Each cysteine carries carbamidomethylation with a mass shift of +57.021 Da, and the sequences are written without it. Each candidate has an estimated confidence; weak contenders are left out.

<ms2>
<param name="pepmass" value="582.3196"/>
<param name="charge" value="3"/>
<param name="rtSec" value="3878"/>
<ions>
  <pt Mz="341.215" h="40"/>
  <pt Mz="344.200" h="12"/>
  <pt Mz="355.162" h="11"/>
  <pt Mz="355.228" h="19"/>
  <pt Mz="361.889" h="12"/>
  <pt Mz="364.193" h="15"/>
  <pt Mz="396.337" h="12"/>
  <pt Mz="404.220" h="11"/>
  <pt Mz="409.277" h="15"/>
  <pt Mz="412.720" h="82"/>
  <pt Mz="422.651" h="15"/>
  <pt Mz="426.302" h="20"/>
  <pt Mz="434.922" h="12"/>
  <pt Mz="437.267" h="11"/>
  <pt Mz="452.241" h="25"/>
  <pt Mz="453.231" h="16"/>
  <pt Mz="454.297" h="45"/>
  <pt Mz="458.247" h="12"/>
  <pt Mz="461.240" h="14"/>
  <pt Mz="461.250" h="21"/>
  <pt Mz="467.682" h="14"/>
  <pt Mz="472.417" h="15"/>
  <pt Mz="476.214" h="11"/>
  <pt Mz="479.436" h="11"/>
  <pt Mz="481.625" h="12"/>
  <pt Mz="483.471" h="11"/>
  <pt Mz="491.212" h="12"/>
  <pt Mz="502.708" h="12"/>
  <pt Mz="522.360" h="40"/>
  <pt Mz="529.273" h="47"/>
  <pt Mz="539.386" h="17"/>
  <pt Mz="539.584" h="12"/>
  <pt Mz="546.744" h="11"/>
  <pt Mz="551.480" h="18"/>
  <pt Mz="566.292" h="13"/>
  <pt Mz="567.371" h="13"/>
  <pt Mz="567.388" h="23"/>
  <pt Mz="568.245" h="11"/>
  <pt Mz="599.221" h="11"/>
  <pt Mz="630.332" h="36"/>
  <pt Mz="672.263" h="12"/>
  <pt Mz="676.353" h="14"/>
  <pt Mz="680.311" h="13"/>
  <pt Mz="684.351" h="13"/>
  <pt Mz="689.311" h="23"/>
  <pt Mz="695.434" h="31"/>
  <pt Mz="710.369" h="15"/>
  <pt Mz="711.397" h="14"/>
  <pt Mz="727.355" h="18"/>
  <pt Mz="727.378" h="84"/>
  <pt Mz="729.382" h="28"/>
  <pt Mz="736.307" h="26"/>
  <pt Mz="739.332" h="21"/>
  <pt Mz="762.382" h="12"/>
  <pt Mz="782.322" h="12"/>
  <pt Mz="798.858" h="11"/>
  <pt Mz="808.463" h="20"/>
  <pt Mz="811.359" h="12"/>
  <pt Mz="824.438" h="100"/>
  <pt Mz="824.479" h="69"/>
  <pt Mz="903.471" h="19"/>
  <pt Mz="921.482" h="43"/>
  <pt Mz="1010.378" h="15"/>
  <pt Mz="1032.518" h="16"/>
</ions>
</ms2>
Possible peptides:
- LINLLQEPPPTWAPR [confident, 99%]
Modified residues: none
Precursor error: -17.3 ppm
Peak annotations: 824.438 [y7], 727.378 [y6], 412.720 [y7^2], 824.479 [b7], 529.273 [y4], 454.297 [b4], 921.482 [y8], 341.215 [b3], 630.332 [y5], 695.434 [b6], 452.241 [y8-H2O^2], 567.388 [b5], 461.250 [y8^2], 426.302 [a4], 903.471 [y8-H2O], 355.228 [LLQ internal], 539.386 [a5], 1032.518 [y9-H2O], 710.369 [y6-NH3], 364.193 [y6^2], 437.267 [b4-NH3]

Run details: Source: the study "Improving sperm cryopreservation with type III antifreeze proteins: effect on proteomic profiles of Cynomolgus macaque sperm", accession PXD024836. The sample: organism: Macaca fascicularis; material: sperm. Digestion of the proteins employed trypsin. Instrument = timsTOF Pro.